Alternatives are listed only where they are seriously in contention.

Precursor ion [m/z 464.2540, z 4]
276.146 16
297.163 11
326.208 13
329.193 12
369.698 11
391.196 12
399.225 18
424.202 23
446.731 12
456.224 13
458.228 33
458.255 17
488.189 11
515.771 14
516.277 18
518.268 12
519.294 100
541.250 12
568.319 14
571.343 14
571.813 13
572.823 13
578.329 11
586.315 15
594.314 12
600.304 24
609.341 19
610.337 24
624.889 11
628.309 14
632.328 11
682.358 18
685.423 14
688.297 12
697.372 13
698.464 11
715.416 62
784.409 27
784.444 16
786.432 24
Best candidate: VLADGGSLIIMSHMGKPK
How sure: 90%
Modifications: none
Molecular formula: C81H140N22O23S2
Precursor mass error: -1.8 ppm
Cleavages seen: 5 of 17
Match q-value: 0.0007
Protein's organism: Phocaeicola dorei
Observed mass: 1852.987 Da
Residues whose order the peaks leave open: V1-D4, G5-S7, H13-K18
Fragment ions: {"b4": 399.23, "y8^2+": 458.23, "b7": 600.30, "y6": 697.37, "y7": 784.41}

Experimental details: The sample was taken from Phocaeicola dorei CL02T00C15. Biofilms in SAB+ medium under anaerobic conditions; tryptic digestion; label-free nanoLC (C18 PepSep) coupled to timsTOF Pro in DDA-PASEF mode. Proteins were cut into peptides with trypsin. For these measurements the instrument was timsTOF Pro.